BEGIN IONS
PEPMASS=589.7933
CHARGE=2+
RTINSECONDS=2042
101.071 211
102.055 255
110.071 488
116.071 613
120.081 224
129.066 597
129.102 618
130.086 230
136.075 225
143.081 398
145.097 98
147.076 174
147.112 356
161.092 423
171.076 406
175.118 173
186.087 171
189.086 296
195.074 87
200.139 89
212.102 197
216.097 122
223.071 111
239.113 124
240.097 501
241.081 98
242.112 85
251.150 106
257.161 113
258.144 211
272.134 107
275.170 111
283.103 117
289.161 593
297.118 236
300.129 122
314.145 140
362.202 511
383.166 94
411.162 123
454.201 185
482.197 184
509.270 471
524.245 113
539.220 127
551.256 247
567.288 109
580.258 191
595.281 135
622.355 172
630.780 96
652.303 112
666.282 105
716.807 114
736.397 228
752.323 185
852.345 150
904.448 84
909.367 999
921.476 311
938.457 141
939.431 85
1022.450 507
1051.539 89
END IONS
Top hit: EQGQNIFSQK
Assignment confidence: firm, 99%
Not ruled out: n/a
PTMs: none; Formula: C50H79N15O18; Cleavages seen: 7 of 9; Protein's organism: Drosophila melanogaster; Measured neutral mass: 1177.572 Da; Order not shown by the fragments: E1-Q2, G3-Q4
Labelled peaks: 101.07 immonium Q; 102.06 a1; 120.08 immonium F; 129.10 y1-H2O; 130.09 y1-NH3; 147.11 y1; 240.10 b2-H2O; 241.08 b2-NH3; 257.16 y2-H2O; 258.14 y2-NH3; 275.17 y2; 297.12 b3-H2O; 300.13 GQN internal; 314.15 QGQ internal; 362.20 y3; 509.27 y4; 539.22 b5-H2O; 622.36 y5; 652.30 b6-H2O; 736.40 y6; 904.45 y8-NH3; 921.48 y8

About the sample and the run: Taxonomy: Drosophila melanogaster. Proteins were proteolysed with trypsin. MS instrument: Q Exactive | fragmentation: HCD.